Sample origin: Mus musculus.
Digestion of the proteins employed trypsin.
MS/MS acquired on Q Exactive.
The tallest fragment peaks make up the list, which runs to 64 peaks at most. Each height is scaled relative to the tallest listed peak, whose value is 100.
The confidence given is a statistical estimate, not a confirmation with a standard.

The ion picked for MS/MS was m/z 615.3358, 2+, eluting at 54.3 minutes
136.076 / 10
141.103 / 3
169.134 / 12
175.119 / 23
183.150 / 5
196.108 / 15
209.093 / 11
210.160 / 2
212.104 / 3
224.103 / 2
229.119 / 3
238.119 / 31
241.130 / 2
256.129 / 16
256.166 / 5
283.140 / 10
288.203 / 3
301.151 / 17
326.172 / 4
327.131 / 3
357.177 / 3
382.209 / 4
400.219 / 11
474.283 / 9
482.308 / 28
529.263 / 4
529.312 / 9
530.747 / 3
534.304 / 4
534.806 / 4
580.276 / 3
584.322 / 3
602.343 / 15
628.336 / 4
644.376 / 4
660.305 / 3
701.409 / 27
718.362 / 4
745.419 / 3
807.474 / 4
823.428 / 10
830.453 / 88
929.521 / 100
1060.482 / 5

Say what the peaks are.
175.119 y1+ +R | 288.203 y2+ +L | 474.283 y3+ +W | 602.343 y4+ +Q | 701.409 y5+ +V | 830.453 y6+ +E | 929.521 y7+ +V | 529.312 y8++ +K | 301.151 b2+ +[Carbamidomethyl]-DK | 400.219 b3+ +V | 529.263 b4+ +E | 628.336 b5+ +V | 283.140 b2-H2O+ | 382.209 b3-H2O+ | 256.129 b4-H2O++ | 229.119 int VE | 357.177 int EVQ

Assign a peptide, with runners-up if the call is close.
[Carbamidomethyl]-DKVEVQWLR
Assignment confidence: very likely
Runners-up: D[Carbamidomethyl]KVEVQWLR (long shot)

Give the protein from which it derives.
Titin (Ttn, A2ASS6), residues 14727 to 14735.

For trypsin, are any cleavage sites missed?
Yes: after K2 (1 in all).

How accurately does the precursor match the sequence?
Taking 615.3355 as the calculated m/z, the error equals +0.5 ppm.

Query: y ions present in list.
y1, y2, y3, y4, y5, y6, y7 and y8.